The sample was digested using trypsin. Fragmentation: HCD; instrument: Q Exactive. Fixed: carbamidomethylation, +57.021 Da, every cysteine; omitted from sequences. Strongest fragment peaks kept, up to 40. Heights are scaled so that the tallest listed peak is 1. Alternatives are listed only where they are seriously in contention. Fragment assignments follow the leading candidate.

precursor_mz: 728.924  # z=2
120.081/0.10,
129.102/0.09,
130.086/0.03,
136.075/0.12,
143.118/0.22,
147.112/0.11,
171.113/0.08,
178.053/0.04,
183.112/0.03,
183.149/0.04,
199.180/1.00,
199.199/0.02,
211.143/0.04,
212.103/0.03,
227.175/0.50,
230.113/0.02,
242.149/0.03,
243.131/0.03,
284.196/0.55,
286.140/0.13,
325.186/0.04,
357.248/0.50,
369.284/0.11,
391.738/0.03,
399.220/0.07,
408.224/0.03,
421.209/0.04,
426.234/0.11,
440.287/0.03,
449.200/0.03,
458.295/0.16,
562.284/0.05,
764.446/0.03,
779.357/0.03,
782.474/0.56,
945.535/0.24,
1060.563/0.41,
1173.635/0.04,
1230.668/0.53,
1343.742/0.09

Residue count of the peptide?
Number of residues: 13.

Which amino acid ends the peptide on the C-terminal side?
K = lysine.

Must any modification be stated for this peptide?
Modifications to report: none.

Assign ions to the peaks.
147.112 [y_1+] | 357.248 [y_3+] | 458.295 [y_4+] | 782.474 [y_7+] | 391.738 [y_7++] | 945.535 [y_8+] | 1060.563 [y_9+] | 1230.668 [y_11+] | 1343.742 [y_12+] | 227.175 [b_2+] | 284.196 [b_3+] | 129.102 [y_1-H2O+] | 130.086 [y_1-NH3+] | 440.287 [y_4-H2O+] | 199.180 [a_2+] | 143.118 [internal LG-CO] | 171.113 [internal LG] | 183.149 [internal PI-CO] | 211.143 [internal PI] | 212.103 [internal PN] | 286.140 [internal GID] | 325.186 [internal PNL] | 399.220 [internal LGID] | 426.234 [internal PNLT] | 449.200 [internal GIDY] | 136.075 [imm. Y]

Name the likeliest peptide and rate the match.
ILGIDYPNLTPIK
Estimated confidence: 99%

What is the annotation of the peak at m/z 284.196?
Peak m/z 284.196 -> b_3+: the first 3 residues (ILG), charge 1+.

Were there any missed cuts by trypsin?
Count: 0.